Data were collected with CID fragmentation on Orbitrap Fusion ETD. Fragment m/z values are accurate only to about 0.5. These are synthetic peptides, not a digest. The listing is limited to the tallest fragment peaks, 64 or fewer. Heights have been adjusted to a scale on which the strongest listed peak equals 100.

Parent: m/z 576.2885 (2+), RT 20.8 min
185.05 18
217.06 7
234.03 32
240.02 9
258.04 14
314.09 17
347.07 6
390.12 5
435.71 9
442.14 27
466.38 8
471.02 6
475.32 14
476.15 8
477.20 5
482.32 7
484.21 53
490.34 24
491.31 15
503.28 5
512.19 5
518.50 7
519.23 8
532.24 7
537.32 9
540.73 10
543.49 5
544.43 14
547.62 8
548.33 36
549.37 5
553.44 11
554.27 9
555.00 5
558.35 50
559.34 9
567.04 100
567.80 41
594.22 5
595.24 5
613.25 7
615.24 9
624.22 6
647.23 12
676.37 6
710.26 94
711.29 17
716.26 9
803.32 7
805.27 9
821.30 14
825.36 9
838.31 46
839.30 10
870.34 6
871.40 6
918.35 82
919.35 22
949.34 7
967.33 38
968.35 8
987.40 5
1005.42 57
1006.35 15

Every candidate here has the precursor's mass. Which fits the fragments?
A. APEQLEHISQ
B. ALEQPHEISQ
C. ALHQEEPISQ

Best fit: B
The b and y ions that match come to 9 for A, 17 for B and 10 for C.

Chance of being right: 99%
What each peak is: y2 (234.03), y3 (347.07), y4 (476.15), y5 (613.25), y6 (710.26), y7 (838.31), y8 (967.33), y8(2+) (484.21), y9(2+) (540.73), b2 (185.05), b3 (314.09), b4 (442.14), b6 (676.37), b7 (805.27), b8 (918.35), b9 (1005.42), y2-NH3 (217.06), y5-H2O (595.24), y7-NH3 (821.30), y8-H2O (949.34), y8-H2O(2+) (475.32), b9-H2O (987.40), p-H2O(2+) (567.04), y6 13C (711.29), y7 13C (839.30), b8 13C (919.35), y8 13C (968.35), b9 13C (1006.35)